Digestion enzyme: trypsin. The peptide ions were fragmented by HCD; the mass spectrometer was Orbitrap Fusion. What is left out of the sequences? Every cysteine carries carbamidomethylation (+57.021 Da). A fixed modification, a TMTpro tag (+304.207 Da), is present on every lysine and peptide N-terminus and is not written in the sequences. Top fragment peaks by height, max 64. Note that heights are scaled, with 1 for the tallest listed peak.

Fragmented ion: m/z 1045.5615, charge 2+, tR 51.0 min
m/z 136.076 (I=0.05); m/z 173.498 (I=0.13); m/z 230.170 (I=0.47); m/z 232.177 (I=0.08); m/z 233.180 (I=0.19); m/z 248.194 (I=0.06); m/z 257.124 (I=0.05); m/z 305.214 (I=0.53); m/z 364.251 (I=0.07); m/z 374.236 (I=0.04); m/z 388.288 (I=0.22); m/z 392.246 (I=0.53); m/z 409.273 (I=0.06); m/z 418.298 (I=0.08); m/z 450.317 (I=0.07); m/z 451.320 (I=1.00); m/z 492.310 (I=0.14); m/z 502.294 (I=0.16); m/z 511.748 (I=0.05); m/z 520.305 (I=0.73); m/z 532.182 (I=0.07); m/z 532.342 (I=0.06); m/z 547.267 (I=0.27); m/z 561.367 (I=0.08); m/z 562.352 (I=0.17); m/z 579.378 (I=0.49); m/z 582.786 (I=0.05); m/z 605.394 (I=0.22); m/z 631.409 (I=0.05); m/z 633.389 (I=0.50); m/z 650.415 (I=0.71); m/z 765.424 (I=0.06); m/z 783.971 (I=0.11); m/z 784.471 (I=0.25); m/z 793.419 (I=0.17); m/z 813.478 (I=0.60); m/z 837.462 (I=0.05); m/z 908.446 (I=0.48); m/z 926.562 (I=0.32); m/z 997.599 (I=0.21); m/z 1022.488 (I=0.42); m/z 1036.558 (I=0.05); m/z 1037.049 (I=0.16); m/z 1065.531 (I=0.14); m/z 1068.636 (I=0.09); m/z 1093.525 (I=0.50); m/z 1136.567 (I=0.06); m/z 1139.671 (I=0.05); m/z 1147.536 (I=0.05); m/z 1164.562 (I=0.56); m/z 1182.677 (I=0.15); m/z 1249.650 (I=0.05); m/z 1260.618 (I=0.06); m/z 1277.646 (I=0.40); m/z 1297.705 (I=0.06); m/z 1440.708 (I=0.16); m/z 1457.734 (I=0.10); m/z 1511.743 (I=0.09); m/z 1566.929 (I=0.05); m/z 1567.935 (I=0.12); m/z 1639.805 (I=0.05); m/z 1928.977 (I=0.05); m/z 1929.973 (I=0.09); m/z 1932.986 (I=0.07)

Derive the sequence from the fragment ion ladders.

For the precursor at m/z 1045.5615 in charge state 2+, the neutral mass is 2089.108 Da.

y ladder (C-terminus first), start = water + proton (19.018):
y1 451.320: +432.302 = K(+304.21)
y2 579.378: +128.058 = Q
y3 650.415: +71.037 = A
y4 813.478: +163.063 = Y
y5 926.562: +113.084 = L/I
y6 997.599: +71.037 = A
y7 1068.636: +71.037 = A
y8 1182.677: +114.041 = N
y9 1297.705: +115.028 = D
y10 1457.734: +160.029 = C(+57.02)
Between the last y ion and the whole peptide (MH+): 632.38 = a stretch of undetermined residues

With a proton (1.007) as the starting point, the b ladder from the N-terminus reads:
b1 392.246: +391.239 = S with the terminal +304.21
b2 520.305: +128.059 = Q
b3 633.389: +113.084 = L/I
b4 793.419: +160.030 = C(+57.02)
b5 908.446: +115.027 = D
b6 1022.488: +114.042 = N
b7 1093.525: +71.037 = A
b8 1164.562: +71.037 = A
b9 1277.646: +113.084 = L/I
b10 1440.708: +163.062 = Y
b11 1511.743: +71.035 = A
b12 1639.805: +128.062 = Q
Delta (MH+ - H2O - last b): 432.30 = K(+304.21)

The matched peptide reads SQICDNAALYAQK and has a calculated mass of 2089.112 Da. The mass differences alone cannot distinguish L from I.

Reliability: 99%
Explained peaks: imm Y at 136.076, int(NAA) at 257.124, intact tag at 305.214, a1+ at 364.251, b1+ at 392.246, y1+ at 451.320, a2+ at 492.310, b2-H2O+ at 502.294, b2+ at 520.305, y2-H2O+ at 561.367, y2-NH3+ at 562.352, y2+ at 579.378, a3+ at 605.394, b3+ at 633.389, y3+ at 650.415, a4+ at 765.424, b4+ at 793.419, y4+ at 813.478, b5+ at 908.446, y5+ at 926.562, y6+ at 997.599, b6+ at 1022.488, p-H2O++ at 1036.558, p-NH3++ at 1037.049, a7+ at 1065.531, y7+ at 1068.636, b7+ at 1093.525, a8+ at 1136.567, b8-NH3+ at 1147.536, b8+ at 1164.562, y8+ at 1182.677, a9+ at 1249.650, b9-NH3+ at 1260.618, b9+ at 1277.646, y9+ at 1297.705, b10+ at 1440.708, y10+ at 1457.734, b11+ at 1511.743, b12+ at 1639.805